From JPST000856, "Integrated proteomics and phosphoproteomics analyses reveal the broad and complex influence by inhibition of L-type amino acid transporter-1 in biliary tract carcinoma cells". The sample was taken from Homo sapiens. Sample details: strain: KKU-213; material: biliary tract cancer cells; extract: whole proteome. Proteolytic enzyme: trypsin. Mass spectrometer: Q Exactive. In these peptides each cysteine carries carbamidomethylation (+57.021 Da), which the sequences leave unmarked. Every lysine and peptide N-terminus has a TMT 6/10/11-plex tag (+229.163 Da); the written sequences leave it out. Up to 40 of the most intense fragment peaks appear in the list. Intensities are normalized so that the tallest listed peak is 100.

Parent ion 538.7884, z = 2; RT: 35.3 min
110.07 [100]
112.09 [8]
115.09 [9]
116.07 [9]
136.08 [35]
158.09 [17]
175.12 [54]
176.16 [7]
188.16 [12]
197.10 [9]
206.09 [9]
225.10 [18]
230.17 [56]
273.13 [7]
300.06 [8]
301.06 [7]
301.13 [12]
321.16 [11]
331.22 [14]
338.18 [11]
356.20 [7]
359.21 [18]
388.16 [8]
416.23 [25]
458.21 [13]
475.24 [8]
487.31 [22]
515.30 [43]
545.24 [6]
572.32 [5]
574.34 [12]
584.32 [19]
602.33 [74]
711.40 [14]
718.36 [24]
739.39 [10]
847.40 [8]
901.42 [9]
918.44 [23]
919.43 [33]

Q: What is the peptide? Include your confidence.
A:
1) EGVSHYR, confident, 99%

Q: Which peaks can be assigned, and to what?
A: 110.07 [immonium H] | 112.09 [immonium R-NH3] | 136.08 [immonium Y] | 158.09 [y1-NH3] | 175.12 [y1] | 197.10 [internal SH-CO] | 225.10 [internal SH] | 230.17 [whole tag] | 273.13 [internal HY-CO] | 301.13 [internal HY] | 321.16 [y2-NH3] | 331.22 [a1] | 338.18 [y2] | 359.21 [b1] | 388.16 [internal SHY] | 416.23 [b2] | 458.21 [y3-NH3] | 475.24 [y3] | 487.31 [a3] | 515.30 [b3] | 545.24 [y4-NH3] | 574.34 [a4] | 584.32 [b4-H2O] | 602.33 [b4] | 711.40 [a5] | 718.36 [y6] | 739.39 [b5]

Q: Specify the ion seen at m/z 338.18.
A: It is y2 at m/z 338.18: the last 2 residues (YR), charge 1+.

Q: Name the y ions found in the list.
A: y1, y2, y3 and y6.

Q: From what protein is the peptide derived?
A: GPI-anchor transamidase component PIGT (PIGT, Q969N2), residues 61 to 67.

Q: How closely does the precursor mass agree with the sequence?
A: Compared with the calculated m/z (538.7880), the error amounts to +0.8 ppm.